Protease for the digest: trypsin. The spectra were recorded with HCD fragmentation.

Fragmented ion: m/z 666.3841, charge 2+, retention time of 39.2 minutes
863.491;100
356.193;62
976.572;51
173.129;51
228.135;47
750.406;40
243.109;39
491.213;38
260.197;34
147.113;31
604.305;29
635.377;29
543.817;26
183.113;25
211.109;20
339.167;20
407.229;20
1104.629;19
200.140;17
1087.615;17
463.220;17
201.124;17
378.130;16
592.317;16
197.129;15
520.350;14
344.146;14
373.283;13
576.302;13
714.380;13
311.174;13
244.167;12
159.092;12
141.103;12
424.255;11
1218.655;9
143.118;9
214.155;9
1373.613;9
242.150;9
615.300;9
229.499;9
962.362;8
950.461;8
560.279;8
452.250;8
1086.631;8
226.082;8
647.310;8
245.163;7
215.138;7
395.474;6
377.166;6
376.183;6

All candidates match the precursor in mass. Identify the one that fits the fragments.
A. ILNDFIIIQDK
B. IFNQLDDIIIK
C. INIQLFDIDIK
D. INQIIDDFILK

D, namely INQIIDDFILK.

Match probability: 99%
Annotation:
y1: 147.113
a2: 200.140
b2-NH3: 211.109
internal QI-CO: 214.155
b2: 228.135
internal QI: 242.150
internal NQ: 243.109
y2: 260.197
b3-NH3: 339.167
internal IDD: 344.146
b3: 356.193
y3: 373.283
internal DDF: 378.130
b4-NH3: 452.250
internal IDDF: 491.213
y4: 520.350
y9-H2O(2+): 543.817
y5: 635.377
y6: 750.406
y7: 863.491
y8: 976.572
y9-H2O: 1086.631
y9-NH3: 1087.615
y9: 1104.629